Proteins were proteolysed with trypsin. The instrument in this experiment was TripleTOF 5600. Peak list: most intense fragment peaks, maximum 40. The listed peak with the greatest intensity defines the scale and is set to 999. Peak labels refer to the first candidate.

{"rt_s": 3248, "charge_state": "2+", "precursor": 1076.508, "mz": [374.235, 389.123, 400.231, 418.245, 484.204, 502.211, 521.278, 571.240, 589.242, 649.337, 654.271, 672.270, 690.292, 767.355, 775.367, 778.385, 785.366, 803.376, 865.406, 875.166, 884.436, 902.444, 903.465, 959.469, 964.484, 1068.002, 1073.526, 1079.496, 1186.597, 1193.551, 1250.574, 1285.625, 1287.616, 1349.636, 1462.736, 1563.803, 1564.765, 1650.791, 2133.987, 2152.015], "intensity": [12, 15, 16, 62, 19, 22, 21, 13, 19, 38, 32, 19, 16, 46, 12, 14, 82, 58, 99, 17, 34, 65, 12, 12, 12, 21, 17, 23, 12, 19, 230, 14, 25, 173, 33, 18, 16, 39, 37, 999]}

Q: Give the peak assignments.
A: 374.235 y3 +VQK, 521.278 y4 +M(+15.99), 649.337 y5 +Q, 778.385 y6 +E, 865.406 y7 +S, 964.484 y8 +V, 1079.496 y9 +D, 1193.551 y10 +N, 1250.574 y11 +G, 1349.636 y12 +V, 1462.736 y13 +I, 1650.791 y15 +ST, 389.123 b4, 502.211 b5 +L, 589.242 b6 +S, 690.292 b7 +T, 803.376 b8 +I, 902.444 b9 +V, 959.469 b10 +G, 1073.526 b11 +N, 1287.616 b13 +DV, 484.204 b5-H2O, 571.240 b6-H2O, 785.366 b8-H2O, 884.436 b9-H2O, 1068.002 prec-NH3++, 2152.015 prec

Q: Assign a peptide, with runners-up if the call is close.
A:
1. DGSELSTIVGNDVSEQM(+15.99)VQK	0.99

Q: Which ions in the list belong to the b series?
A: b4, b5, b6, b7, b8, b9, b10, b11 and b13.